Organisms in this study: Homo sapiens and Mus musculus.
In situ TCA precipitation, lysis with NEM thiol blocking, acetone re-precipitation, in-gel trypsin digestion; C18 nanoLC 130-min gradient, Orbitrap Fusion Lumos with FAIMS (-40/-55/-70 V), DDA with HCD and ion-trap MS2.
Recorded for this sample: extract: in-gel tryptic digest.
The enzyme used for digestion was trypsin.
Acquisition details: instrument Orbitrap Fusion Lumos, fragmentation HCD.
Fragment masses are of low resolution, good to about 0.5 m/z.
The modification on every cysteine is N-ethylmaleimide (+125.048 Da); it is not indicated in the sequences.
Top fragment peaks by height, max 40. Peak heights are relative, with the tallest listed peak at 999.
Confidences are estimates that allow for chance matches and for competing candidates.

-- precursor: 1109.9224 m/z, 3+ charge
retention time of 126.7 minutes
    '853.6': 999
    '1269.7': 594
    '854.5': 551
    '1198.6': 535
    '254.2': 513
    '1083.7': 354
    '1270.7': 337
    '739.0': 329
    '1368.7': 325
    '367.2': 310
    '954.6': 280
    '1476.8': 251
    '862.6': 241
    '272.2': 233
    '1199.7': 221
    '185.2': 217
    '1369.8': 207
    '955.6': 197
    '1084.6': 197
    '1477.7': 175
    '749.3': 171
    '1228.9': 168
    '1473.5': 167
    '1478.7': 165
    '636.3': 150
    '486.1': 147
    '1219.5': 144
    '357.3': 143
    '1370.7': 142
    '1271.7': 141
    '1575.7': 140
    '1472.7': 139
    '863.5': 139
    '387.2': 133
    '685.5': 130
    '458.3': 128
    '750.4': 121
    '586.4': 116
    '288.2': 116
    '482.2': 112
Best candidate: ALSIPPNIDVLLCEQEVVADETPAVQAVLR, 0.99
Modified residues: only the fixed ones; Precursor mass error: +0.7 ppm; Matched intensity: 72%; Cleavages seen: 15 of 29; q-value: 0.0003; Measured neutral mass: 3326.745 Da; Order not shown by the fragments: A1-L2, P6-V17, P23-A24, L29-R30
Ion assignments:
853.6,y8+
1269.7,y12+
854.5,y8+ iso1
1198.6,y11+
254.2,b3-H2O+
1083.7,y10+
1270.7,y12+ iso1
1368.7,y13+
367.2,b4-H2O+
954.6,y9+
272.2,b3+
1199.7,y11+ iso1
185.2,b2+
1369.8,y13+ iso1
955.6,y9+ iso1
1084.6,y10+ iso1
357.3,a4+
1472.7,y26++
387.2,y3+
685.5,y6+
458.3,y4+
586.4,y5+
288.2,y2+
482.2,b5+